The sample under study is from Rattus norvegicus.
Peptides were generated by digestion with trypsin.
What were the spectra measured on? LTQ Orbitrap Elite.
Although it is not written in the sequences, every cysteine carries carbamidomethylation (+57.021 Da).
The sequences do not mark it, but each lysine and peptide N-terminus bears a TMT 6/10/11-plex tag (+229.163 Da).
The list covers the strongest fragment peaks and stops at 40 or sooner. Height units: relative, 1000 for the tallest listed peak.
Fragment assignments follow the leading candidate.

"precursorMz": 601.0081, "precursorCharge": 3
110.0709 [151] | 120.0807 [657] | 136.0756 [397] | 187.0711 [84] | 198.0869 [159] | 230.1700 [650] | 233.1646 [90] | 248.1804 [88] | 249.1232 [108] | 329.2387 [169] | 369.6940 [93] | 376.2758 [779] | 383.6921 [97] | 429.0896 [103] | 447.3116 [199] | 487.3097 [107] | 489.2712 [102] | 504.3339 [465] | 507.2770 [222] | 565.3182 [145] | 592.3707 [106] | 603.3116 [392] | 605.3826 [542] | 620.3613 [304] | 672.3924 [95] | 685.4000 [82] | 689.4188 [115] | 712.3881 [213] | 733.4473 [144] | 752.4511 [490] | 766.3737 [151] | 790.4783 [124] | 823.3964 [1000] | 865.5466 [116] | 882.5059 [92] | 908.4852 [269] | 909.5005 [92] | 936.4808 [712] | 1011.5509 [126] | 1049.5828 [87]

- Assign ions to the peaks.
  823.3964: b5+, 376.2758: y1+, 936.4808: b6+, 120.0807: immonium F, 230.1700: tag ion, 605.3826: y3+, 752.4511: y4+, 504.3339: y2+, 136.0756: immonium Y, 603.3116: b3+, 908.4852: a6+, 329.2387: b1+, 766.3737: b4+, 249.1232: internal FT, 487.3097: y2-NH3+, 489.2712: b2+

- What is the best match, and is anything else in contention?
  {"VCNYGLIFTQK": "high"}